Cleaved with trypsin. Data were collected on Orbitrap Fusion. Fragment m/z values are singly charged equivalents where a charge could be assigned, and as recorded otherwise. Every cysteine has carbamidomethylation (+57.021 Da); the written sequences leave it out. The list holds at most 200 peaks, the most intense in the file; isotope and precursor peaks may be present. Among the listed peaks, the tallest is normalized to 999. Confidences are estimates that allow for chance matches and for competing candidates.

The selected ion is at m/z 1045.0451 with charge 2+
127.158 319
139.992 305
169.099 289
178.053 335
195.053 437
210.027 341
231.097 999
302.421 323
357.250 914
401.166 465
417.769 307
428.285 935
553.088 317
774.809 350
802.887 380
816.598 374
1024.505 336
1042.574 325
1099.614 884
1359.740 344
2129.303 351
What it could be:
- TELGDDVFIGSNNSLVAPLK (highly likely, 90%)
Mods: none
Molecular formula: C92H149N23O32
Backbone bonds with an ion: 6 of 19
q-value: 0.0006
Peak identities: 169.099: internal AP, 231.097: b2, 357.250: y3, 401.166: internal LGDD, 428.285: y4, 1042.574: y10, 1099.614: y11, 1359.740: y13